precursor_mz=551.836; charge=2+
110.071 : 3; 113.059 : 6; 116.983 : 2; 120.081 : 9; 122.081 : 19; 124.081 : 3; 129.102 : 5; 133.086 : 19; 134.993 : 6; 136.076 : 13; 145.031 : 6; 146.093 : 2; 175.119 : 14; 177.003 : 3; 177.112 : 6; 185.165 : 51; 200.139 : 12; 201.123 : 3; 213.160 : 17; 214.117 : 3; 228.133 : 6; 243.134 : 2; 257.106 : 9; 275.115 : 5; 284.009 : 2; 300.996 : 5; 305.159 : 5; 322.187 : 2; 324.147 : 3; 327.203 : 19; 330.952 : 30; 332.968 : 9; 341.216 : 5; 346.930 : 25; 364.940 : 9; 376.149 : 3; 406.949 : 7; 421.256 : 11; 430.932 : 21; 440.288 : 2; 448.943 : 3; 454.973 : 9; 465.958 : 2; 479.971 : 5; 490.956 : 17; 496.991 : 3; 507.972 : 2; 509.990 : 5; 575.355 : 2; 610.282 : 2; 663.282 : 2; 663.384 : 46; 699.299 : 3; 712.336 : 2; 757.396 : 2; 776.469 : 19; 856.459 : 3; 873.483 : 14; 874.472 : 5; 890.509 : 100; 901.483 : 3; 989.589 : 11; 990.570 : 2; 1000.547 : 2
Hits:
#1 LVNLLEVFR, probability 65%
#2 LVNLIEVFR, probability 30%
The sequence fits with Ile and with Leu.
Neutral mass: 1101.657 Da
Peak assignments for the leading candidate: 120.081 (imm(F)), 175.119 (y1+), 185.165 (a2+), 200.139 (int(NL-CO)), 213.160 (b2+), 214.117 (int(VN)), 228.133 (int(NL)), 243.134 (int(LE)), 305.159 (y2-NH3+), 322.187 (y2+), 327.203 (b3+), 421.256 (y3+), 440.288 (b4+), 663.384 (y5+), 776.469 (y6+), 873.483 (y7-NH3+), 890.509 (y7+)

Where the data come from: Origin (species): Homo sapiens. Fragmentation was done with HCD.